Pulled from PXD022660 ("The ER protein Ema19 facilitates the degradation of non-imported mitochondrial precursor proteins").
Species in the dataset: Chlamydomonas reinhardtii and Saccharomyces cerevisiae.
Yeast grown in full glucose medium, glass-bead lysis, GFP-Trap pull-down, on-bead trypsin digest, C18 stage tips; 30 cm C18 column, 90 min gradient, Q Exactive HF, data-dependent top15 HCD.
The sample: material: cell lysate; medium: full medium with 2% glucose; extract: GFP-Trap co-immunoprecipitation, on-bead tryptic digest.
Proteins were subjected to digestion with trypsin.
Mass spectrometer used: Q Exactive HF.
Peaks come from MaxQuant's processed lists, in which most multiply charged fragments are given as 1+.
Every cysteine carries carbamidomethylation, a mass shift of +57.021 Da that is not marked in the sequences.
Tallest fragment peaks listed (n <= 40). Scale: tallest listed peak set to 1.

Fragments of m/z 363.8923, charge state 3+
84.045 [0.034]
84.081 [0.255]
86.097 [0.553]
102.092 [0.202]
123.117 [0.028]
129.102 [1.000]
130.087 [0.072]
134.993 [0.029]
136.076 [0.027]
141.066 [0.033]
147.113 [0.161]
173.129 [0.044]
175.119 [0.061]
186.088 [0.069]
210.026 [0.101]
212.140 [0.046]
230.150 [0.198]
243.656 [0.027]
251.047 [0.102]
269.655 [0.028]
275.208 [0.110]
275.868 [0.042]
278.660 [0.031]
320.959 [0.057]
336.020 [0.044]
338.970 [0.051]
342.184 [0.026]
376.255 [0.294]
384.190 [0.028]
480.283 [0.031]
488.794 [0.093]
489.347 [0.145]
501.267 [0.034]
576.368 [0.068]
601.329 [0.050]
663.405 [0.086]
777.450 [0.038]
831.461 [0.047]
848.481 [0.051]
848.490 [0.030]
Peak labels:
y1 +K 147.113
y2 +K 275.208
y3 +T 376.255
y4 +I 489.347
y5 +S 576.368
y6 +S 663.405
y7 +N 777.450
y8 +A 848.481
y9 2+ +K 488.794
b6 601.329
y1-H2O 129.102
y1-NH3 130.087
y8-NH3 831.461
y9-NH3 2+ 480.283
int. AN 186.088
int. TK-H2O 212.140
int. TK 230.150
imm(K-NH3) 84.081
imm(L/I) 86.097
Best match: LKANSSITKK
Confidence: confident, 99%
Not ruled out: none
Monoisotopic mass: 1088.6554 Da; Backbone bonds with an ion: 9 of 9; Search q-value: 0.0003; Protein: Ribosome-associated complex subunit SSZ1 (SSZ1, P38788); Location: 262-271; Protein's organism: Saccharomyces cerevisiae; Neutral mass: 1088.655 Da; Residues whose order the peaks leave open: none